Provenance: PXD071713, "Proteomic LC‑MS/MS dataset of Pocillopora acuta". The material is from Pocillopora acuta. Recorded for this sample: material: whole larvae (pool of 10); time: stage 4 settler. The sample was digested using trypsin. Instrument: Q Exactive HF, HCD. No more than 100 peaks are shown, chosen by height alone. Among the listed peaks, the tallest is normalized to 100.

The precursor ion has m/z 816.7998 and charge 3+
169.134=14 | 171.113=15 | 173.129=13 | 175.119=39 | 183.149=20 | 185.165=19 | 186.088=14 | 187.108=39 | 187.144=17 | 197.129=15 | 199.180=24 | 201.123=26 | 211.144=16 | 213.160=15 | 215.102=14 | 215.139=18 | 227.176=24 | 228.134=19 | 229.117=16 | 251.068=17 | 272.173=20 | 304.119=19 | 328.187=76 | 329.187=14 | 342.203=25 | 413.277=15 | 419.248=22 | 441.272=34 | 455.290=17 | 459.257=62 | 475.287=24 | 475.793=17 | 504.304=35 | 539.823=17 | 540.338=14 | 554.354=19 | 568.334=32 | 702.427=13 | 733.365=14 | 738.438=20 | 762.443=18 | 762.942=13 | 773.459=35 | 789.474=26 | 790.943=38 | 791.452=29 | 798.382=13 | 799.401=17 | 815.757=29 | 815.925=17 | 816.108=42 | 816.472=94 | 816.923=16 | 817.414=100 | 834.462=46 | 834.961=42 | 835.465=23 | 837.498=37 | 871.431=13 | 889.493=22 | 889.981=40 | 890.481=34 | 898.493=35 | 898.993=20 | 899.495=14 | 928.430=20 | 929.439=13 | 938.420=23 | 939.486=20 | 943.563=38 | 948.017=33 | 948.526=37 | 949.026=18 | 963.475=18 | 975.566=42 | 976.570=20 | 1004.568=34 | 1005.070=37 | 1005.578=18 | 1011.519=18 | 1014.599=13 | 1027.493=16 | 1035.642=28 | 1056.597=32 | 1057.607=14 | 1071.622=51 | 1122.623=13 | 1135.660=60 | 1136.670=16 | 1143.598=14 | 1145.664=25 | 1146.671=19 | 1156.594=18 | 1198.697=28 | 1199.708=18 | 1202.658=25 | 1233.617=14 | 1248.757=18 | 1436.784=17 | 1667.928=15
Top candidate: VDLILVQSGPLDYPRPLLPNTK
Confidence: 99%
Could also be: none in contention
Modifications: none
Formula: C113H186N28O32
Error: -0.5 ppm
Explained intensity: 39%
Cleavages seen: 12 of 21
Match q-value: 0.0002
Source protein: UDP-glycosyltransferases domain-containing protein (PMEA_00010475, A0AAU9VQ92)
Protein positions: 628-649
Order taken from the database: V1-D2, P10-L11, P14-L18, P19-K22
Fragment matches: 459.26 is y4 | 1035.64 is y9 | 1198.70 is y10 | 762.44 is y13^2 | 790.94 is y14^2 | 1667.93 is y15 | 834.46 is y15^2 | 898.49 is y16^2 | 948.02 is y17^2 | 1004.57 is y18^2 | 215.10 is b2 | 328.19 is b3 | 441.27 is b4 | 554.35 is b5 | 1135.66 is b11 | 889.49 is y16-H2O^2 | 889.98 is y16-NH3^2 | 187.11 is a2 | 413.28 is a4 | 342.20 is internal-DLI | 455.29 is internal-DLIL | 762.94 is y13^2 13C | 834.96 is y15^2 13C | 835.47 is y15^2 13C2 | 890.48 is y16-NH3^2 13C | 898.99 is y16^2 13C | 899.50 is y16^2 13C2 | 948.53 is y17^2 13C | 949.03 is y17^2 13C2 | 1005.07 is y18^2 13C | 1005.58 is y18^2 13C2 | 1136.67 is b11 13C | 1199.71 is y10 13C